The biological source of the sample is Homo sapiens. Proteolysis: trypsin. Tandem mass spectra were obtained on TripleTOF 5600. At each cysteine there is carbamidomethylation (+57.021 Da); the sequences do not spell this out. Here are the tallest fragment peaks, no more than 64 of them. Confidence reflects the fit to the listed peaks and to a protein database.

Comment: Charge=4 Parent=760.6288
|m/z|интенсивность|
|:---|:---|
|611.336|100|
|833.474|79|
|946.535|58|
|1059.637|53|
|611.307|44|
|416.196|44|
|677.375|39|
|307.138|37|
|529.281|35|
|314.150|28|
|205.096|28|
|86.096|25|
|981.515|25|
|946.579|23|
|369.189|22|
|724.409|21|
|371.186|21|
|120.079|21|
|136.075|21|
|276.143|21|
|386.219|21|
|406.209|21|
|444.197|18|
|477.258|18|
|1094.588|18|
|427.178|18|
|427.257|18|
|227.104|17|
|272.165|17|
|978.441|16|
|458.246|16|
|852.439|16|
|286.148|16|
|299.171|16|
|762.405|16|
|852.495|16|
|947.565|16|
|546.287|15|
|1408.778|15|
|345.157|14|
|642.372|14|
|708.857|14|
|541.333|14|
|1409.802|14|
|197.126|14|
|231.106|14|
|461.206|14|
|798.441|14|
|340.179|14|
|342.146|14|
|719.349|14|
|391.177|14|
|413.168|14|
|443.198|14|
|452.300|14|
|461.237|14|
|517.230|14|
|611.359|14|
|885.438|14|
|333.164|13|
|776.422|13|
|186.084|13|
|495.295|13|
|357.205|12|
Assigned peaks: 86.096 [imm(L/I)], 369.189 [y3-NH3], 386.219 [y3], 611.336 [y5], 724.409 [y6], 981.515 [y8], 1094.588 [y9], 1408.778 [y12]
ID: VADPVDSSNLDTCGSISQVIEQLPQPNR
Estimated confidence: 60%
Competing matches: none of these [40%]
Neutral mass: 3038.486 Da